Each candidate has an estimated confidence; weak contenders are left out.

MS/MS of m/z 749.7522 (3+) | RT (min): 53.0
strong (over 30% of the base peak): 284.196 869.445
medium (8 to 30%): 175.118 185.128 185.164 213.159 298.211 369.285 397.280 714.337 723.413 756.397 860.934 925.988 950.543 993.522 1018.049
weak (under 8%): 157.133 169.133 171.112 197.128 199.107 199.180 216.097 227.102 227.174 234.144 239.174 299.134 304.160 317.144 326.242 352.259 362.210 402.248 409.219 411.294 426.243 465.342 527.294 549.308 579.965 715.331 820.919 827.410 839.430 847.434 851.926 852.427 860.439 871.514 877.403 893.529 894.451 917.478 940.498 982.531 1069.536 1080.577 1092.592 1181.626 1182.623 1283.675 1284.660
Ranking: {"LVALLPEGQQTPEALRENLR": 0.99}
PTMs: none
Elemental formula: C98H167N29O31
Monoisotopic mass: 2246.2383 Da
Precursor error: -1.6 ppm
Matched intensity: 69%
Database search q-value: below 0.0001
Organism: Phaeodactylum tricornutum
Residues the ladder does not order: L1-V2, G8-T11, P12-E13, A14-E17, N18-L19
Labelled peaks:
869.445,y15++
284.196,b3
213.159,b2
185.164,a2
925.988,y16++
756.397,y13++
1018.049,y18++
397.280,b4
298.211,internal ALL
860.934,y15-NH3++
369.285,a4
175.118,y1
185.128,internal AL
982.531,y17++
157.133,internal AL-CO
1080.577,y9-NH3
820.919,y14++
860.439,y15-H2O++
227.174,internal LL
199.107,internal TP
1182.623,y10-NH3 M+1
227.102,internal PE
917.478,y16-NH3++
171.112,internal VA
199.180,internal LL-CO
402.248,y3
871.514,y7
1181.626,y10-NH3
549.308,y9++

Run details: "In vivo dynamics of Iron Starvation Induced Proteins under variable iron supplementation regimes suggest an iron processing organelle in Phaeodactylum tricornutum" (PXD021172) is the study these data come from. The biological source of the sample is Phaeodactylum tricornutum. Recorded for this sample: material: cells. Digestion of the proteins employed trypsin. The spectra were recorded on Q Exactive Plus.